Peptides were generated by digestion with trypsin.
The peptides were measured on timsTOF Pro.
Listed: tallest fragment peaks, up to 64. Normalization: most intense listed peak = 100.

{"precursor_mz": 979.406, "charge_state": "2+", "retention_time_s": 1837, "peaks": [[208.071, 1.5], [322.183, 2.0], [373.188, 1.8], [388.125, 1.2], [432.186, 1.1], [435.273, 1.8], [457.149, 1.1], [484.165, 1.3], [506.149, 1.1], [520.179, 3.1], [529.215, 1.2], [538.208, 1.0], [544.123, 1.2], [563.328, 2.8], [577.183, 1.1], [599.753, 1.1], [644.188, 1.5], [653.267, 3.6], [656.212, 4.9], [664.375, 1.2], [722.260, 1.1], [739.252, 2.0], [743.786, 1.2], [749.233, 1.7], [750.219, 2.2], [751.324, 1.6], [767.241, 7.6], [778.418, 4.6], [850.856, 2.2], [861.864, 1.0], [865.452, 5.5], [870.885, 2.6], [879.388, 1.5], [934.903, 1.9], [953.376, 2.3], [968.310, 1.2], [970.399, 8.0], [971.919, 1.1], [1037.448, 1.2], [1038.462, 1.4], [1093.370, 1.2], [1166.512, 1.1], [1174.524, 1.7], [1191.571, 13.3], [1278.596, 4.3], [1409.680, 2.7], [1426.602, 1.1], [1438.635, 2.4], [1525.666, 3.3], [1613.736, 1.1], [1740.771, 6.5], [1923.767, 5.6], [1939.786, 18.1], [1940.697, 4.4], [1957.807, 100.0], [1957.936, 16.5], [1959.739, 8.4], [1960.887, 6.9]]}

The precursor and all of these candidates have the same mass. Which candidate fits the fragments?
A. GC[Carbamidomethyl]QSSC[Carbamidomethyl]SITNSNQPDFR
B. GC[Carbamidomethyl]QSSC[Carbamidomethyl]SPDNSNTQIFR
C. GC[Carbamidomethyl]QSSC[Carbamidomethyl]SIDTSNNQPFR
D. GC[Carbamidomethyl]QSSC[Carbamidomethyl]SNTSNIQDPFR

Option B.

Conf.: 0.99
Peak identities: y2 at 322.183; y3 at 435.273; y4 at 563.328; y5 at 664.375; y6 at 778.418; y7 at 865.452; y10 at 1191.571; y11 at 1278.596; y12 at 1438.635; y13 at 1525.666; y15 at 1740.771; y15^2 at 870.885; b5 at 520.179; b7 at 767.241; b10 at 1093.370; y15-H2O^2 at 861.864; b7-H2O at 749.233; b7-NH3 at 750.219; a7 at 739.252; precursor-H2O^2 at 970.399; precursor at 1957.807
Probable co-eluting peptide: QMLC[Carbamidomethyl]TC[Carbamidomethyl]QGTGAVSC[Carbamidomethyl]EEK (2+), giving b3 at 373.188; y6 at 751.324; y8 at 879.388; y10 at 1037.448